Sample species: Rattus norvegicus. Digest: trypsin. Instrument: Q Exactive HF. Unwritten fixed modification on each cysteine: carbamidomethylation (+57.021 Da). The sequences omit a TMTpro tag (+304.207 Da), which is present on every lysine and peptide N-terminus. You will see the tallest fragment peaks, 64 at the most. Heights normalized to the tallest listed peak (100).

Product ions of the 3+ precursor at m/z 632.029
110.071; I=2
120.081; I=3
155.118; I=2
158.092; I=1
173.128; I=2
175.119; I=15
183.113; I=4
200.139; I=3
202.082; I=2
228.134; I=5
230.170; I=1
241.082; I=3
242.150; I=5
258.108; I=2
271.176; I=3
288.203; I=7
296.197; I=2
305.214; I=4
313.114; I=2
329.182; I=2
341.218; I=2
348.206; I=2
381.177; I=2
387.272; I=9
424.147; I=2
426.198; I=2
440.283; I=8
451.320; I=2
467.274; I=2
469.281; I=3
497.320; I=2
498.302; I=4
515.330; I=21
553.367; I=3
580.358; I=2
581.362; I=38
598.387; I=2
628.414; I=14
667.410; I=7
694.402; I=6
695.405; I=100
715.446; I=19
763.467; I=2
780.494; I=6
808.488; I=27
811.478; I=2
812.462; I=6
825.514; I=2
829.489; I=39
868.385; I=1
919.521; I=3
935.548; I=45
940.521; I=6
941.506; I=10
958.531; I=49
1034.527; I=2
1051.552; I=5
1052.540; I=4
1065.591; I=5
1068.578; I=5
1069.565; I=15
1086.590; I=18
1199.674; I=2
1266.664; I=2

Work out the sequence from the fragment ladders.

The precursor is at m/z 632.029, its charge is 3+, and its neutral mass is 1893.065 Da.

The y ladder begins at 19.018 (water plus a proton) and is read from the C-terminus:
y1 175.119: +156.101 = R
y2 288.203: +113.084 = L/I
y3 387.272: +99.069 = V
y4 515.330: +128.058 = Q
y5 628.414: +113.084 = L/I
y6 715.446: +87.032 = S
y7 829.489: +114.043 = N
y8 958.531: +129.042 = E
y9 1086.590: +128.059 = Q
y10 1199.674: +113.084 = L/I
The whole peptide (MH+) lies 694.40 above the last y ion, matching unidentified residues

The b-ion series, read from the N-terminus, with a start of 1.007 (one proton):
b2 581.362: +580.355 = tentatively L/I + Y, after taking off the terminal +304.21, order unknown
b3 695.405: +114.043 = N
b4 808.488: +113.083 = L/I
b6 1065.591: +257.103 = tentatively A + W, or C(+57.02) + P, or E + Q, order unknown
b8 1266.664: +201.073 = tentatively N + S, order unknown

These singly charged ions give only part of the sequence: <gap 580.355>NLQENSLQVLR. L is written for L/I.

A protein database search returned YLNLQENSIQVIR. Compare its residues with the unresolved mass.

580.355: (tmtpro)-YL, 580.355 by calculation
The peptide's calculated mass is 1893.064 Da.

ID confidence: high
Ion assignments: 158.092 -> y1-NH3; 175.119 -> y1; 200.139 -> int LN-CO; 202.082 -> int NS; 228.134 -> int LN; 242.150 -> int LQ; 258.108 -> int QE; 271.176 -> y2-NH3; 288.203 -> y2; 305.214 -> cleaved tag; 329.182 -> int SIQ; 341.218 -> int LNL; 387.272 -> y3; 440.283 -> a1; 469.281 -> int LNLQ; 497.320 -> y4-H2O; 498.302 -> y4-NH3; 515.330 -> y4; 553.367 -> a2; 581.362 -> b2; 628.414 -> y5; 667.410 -> a3; 695.405 -> b3; 715.446 -> y6; 780.494 -> a4; 808.488 -> b4; 811.478 -> y7-H2O; 812.462 -> y7-NH3; 829.489 -> y7; 919.521 -> b5-NH3; 940.521 -> y8-H2O; 941.506 -> y8-NH3; 958.531 -> y8; 1065.591 -> b6; 1068.578 -> y9-H2O; 1069.565 -> y9-NH3; 1086.590 -> y9; 1199.674 -> y10; 1266.664 -> b8